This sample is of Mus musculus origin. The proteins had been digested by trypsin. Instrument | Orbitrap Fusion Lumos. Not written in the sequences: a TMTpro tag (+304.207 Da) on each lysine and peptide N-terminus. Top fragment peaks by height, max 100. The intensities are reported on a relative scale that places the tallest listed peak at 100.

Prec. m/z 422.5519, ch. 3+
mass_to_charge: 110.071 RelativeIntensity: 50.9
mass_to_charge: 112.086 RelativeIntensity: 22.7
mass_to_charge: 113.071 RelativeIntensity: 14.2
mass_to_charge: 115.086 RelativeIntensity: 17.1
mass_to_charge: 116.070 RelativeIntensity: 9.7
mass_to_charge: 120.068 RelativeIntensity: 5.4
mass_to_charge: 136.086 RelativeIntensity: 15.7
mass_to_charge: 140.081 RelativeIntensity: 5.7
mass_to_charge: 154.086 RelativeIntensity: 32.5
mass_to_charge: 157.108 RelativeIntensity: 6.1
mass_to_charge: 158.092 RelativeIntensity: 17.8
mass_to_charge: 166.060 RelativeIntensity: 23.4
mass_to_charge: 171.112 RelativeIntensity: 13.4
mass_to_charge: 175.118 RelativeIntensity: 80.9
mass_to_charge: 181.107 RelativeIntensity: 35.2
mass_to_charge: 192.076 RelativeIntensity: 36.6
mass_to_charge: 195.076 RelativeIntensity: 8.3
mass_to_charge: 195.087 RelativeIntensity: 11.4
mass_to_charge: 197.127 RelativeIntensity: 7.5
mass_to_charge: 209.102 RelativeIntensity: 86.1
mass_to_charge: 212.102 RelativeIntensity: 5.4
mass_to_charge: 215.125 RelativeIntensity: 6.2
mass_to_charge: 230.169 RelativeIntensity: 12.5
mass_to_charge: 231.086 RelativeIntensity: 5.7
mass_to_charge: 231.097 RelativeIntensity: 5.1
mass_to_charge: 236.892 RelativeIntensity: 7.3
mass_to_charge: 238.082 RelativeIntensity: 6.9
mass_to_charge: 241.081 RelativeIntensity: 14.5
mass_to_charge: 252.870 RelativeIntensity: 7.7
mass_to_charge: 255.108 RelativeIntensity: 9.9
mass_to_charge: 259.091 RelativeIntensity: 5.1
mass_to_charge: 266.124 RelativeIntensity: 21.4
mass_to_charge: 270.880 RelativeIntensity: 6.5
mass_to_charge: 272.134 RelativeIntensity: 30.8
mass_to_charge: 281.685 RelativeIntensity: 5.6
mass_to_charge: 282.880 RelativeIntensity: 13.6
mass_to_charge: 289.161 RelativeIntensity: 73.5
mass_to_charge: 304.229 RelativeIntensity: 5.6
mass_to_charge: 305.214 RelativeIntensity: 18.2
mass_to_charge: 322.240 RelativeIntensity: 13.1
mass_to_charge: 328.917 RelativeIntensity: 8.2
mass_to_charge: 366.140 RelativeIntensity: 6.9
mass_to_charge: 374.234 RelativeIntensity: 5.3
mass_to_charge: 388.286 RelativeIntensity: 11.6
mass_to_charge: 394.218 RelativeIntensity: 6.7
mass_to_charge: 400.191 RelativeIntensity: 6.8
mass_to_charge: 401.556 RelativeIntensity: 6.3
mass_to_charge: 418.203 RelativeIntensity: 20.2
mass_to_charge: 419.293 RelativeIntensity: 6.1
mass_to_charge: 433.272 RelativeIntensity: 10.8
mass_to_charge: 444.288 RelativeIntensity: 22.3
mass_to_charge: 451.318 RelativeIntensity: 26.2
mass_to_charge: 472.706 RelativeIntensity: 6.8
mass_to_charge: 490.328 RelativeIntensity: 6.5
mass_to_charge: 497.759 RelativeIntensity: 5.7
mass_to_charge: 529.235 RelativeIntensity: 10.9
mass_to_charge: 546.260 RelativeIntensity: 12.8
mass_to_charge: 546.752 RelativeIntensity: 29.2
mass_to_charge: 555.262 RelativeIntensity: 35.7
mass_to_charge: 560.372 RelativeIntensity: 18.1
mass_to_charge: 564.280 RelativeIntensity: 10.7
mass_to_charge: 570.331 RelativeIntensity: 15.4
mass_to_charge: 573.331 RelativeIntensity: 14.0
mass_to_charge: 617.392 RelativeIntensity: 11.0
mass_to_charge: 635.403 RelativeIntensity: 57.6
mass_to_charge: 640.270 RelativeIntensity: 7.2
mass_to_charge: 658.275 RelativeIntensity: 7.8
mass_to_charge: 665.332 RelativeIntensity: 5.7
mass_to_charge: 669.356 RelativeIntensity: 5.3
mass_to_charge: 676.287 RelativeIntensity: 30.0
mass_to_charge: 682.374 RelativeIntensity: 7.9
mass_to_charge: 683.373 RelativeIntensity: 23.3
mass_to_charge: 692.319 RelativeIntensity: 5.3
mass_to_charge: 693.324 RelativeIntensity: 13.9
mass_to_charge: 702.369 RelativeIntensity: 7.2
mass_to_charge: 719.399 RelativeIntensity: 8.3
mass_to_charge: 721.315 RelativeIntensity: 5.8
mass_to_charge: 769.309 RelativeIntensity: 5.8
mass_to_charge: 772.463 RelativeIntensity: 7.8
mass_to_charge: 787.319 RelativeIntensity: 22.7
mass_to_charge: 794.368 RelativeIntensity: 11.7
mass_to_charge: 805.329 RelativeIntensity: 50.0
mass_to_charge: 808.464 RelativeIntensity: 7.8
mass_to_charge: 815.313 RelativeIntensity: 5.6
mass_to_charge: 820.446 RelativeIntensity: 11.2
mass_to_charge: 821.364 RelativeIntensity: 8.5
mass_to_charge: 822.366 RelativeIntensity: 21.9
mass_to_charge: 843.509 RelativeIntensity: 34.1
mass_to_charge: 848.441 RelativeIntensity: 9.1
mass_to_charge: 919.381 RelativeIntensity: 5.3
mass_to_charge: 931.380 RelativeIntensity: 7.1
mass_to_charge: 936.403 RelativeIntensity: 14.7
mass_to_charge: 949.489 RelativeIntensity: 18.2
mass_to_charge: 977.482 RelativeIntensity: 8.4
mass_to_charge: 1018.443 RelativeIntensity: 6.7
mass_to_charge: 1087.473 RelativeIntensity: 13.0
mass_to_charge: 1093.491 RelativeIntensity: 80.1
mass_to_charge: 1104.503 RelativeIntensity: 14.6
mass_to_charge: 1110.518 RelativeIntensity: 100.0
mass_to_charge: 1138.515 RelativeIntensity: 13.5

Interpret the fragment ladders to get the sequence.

From precursor m/z 422.5519 and charge 3+, the neutral mass comes to 1264.634 Da.

y fragments, read from the C-terminus, starting with one water and one proton (19.018):
y1 175.118: +156.100 = R
y2 289.161: +114.043 = N
y3 418.203: +129.042 = E
y5 676.287: +258.084 = a gap consistent with E + E
y6 805.329: +129.042 = E
Interval from the last y ion to the full peptide (MH+): 460.31 = R with the terminal +304.21

b series, reading in from the N-terminus, initial value a proton (1.007):
b ion 719.399: +718.392 = a stretch that the mass alone does not identify
b ion 848.441: +129.042 = E
b ion 977.482: +129.041 = E
Remaining mass between the last b ion and MH+ - H2O: 270.15 = a gap that could be N + R

Between the cleavages of b 719.399 and y 676.287, by the precursor mass: 129.04 = E

The peptide comes out as REEEENR, calculated mass 1264.633 Da.

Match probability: 99%
Peak assignments:
ion	m/z
y1	175.118
y2	289.161
y3	418.203
y5	676.287
y6	805.329
b3	719.399
b4	848.441
b5	977.482
y1-H2O	157.108
y1-NH3	158.092
y2-NH3	272.134
y3-H2O	400.191
y4-H2O	529.235
y5-H2O	658.275
y6-H2O	787.319
b2-NH3	573.331
b3-NH3	702.369
a4	820.446
a5	949.489
imm R-NH3	112.086
tag ion	305.214